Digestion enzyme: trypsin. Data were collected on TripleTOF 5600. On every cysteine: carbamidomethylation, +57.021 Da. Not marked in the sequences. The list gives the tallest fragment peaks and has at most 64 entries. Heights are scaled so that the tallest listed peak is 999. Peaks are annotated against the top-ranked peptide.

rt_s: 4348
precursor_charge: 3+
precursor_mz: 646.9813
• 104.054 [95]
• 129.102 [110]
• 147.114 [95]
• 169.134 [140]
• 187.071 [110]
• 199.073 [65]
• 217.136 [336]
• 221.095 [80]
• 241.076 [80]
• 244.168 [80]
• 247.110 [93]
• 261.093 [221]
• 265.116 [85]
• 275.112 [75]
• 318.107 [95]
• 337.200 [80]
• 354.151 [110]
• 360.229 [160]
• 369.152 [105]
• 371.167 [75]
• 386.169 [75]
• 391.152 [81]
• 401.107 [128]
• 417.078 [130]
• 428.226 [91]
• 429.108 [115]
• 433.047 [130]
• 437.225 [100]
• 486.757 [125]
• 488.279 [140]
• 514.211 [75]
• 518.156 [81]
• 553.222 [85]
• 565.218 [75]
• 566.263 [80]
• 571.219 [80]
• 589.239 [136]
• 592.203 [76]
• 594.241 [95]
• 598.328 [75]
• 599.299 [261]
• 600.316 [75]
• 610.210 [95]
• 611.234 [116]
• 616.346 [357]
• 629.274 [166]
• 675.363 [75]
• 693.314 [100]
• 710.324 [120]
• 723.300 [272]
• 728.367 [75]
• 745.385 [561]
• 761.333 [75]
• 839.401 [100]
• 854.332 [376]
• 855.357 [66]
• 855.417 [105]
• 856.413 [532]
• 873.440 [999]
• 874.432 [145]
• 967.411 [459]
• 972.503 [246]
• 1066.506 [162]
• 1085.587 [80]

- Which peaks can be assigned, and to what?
  y1 147.114, y3 360.229, y4 488.279, y5 616.346, y6 745.385, y7 873.440, y7(2+) 437.225, y8 972.503, y8(2+) 486.757, y9 1085.587, b6 723.300, b7 854.332, b8 967.411, b9 1066.506, y1-18 129.102, y6-17 728.367, y7-18 855.417, y7-17 856.413, y7-18(2+) 428.226, y10-17(2+) 600.316, y14-17(2+) 839.401, a2 217.136, internal GE 187.071, internal QQN 371.167, internal QEQ 386.169, imm(M) 104.054

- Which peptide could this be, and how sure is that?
  LMEYGEMLVQEQQNVK
Certainty: confident, 99%
Close rivals: none

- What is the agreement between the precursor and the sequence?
  A theoretical m/z of 646.9815 puts the error at -0.3 ppm.

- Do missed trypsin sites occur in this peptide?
  None.